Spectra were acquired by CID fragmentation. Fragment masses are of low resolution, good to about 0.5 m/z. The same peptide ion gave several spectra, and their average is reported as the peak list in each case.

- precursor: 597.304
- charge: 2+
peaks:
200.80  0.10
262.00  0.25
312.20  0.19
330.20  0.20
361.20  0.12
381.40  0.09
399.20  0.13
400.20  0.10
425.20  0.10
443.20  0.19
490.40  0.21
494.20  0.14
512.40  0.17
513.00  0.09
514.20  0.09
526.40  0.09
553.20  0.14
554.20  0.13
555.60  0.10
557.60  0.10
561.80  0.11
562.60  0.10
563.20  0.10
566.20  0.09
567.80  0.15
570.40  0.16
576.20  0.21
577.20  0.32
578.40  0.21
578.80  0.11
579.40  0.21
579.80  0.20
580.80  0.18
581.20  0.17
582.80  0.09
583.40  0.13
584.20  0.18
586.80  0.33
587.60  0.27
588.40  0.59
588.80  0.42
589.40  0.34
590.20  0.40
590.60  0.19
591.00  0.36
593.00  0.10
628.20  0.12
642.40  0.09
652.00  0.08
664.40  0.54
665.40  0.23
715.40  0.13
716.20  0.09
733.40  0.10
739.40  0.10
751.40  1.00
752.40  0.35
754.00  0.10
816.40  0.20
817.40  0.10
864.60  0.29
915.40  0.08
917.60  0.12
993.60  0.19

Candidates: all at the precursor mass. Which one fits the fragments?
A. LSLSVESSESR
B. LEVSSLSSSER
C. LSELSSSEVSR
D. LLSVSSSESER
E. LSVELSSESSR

C: LSELSSSEVSR.

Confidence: 0.99
Peaks accounted for: 262.00: y2 +SR, 361.20: y3 +V, 490.40: y4 +E, 577.20: y5 +S, 664.40: y6 +S, 751.40: y7 +S, 864.60: y8 +L, 993.60: y9 +E, 330.20: b3 +LSE, 443.20: b4 +L, 733.40: y7-H2O, 312.20: b3-H2O, 425.20: b4-H2O, 512.40: b5-H2O, 915.40: b9-NH3, 588.40: precursor-H2O++, 665.40: y6 M+1, 752.40: y7 M+1